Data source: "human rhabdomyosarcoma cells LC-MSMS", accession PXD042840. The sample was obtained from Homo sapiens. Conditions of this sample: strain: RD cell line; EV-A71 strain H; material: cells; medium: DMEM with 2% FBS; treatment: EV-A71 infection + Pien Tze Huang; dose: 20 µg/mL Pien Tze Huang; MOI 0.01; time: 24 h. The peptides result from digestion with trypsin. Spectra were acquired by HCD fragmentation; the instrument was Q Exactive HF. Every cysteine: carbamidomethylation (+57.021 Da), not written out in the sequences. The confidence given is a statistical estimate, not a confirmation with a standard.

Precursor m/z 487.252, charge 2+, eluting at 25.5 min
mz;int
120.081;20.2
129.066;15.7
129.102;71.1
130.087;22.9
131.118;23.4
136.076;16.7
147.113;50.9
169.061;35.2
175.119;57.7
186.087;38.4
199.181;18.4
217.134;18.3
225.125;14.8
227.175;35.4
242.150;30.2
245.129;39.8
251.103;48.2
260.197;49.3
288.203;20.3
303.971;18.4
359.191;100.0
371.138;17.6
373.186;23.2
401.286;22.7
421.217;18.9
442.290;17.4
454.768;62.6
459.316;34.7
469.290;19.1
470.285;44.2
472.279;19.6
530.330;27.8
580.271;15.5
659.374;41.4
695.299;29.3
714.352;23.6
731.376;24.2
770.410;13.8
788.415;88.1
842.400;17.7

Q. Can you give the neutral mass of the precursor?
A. By the relation M = (m/z − 1.00728) × 2, M is 972.489 Da.

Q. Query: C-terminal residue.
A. That is arginine (R).

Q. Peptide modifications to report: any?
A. The answer is no.

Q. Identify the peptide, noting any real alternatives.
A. GQEEELLR
Confidence: very strong, 99%
Could also be: nothing close

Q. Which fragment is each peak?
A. 169.06 b2-NH3 | 175.12 y1 | 186.09 b2 | 288.20 y2 | 401.29 y3 | 530.33 y4 | 659.37 y5 | 770.41 y6-H2O | 788.42 y6